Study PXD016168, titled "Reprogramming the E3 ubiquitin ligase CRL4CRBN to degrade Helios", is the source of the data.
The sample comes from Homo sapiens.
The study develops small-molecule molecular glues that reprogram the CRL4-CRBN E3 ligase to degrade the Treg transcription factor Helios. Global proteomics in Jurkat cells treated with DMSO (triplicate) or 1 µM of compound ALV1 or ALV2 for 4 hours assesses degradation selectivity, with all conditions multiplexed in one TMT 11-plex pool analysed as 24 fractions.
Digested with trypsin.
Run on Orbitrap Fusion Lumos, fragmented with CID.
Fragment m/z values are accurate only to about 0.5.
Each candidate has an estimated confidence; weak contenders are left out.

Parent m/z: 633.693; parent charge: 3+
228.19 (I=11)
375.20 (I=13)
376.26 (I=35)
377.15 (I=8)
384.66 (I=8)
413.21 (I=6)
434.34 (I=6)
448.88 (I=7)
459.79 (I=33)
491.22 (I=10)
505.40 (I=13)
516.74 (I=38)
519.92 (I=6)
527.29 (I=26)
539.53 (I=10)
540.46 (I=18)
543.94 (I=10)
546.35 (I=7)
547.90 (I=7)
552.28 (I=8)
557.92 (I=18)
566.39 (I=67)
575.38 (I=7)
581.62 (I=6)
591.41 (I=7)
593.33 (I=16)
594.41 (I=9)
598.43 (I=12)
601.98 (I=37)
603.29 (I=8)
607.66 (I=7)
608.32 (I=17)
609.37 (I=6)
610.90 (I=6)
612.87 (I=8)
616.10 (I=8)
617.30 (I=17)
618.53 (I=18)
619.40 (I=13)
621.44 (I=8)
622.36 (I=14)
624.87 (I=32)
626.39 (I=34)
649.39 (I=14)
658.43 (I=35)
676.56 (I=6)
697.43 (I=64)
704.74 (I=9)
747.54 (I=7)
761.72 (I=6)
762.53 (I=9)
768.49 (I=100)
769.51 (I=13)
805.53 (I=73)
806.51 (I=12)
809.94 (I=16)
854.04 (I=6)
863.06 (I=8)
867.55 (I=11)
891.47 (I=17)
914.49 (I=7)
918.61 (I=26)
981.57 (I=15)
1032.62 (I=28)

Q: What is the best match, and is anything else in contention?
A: [TMT6plex]-VESIFLNVAAVNTHR
Est. probability: 99%
Also possible: none in contention

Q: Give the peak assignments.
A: 413.21 y3+; 527.29 y4+; 626.39 y5+; 697.43 y6+; 768.49 y7+; 384.66 y7++; 867.55 y8+; 434.34 y8++; 981.57 y9+; 491.22 y9++; 547.90 y10++; 621.44 y11++; 658.43 b4+; 805.53 b5+; 918.61 b6+; 459.79 b6++; 1032.62 b7+; 516.74 b7++; 566.39 b8++; 601.98 b9++; 863.06 b14++; 608.32 y5-H2O+; 854.04 b14-H2O++; 769.51 y7+ isotope; 806.51 b5+ isotope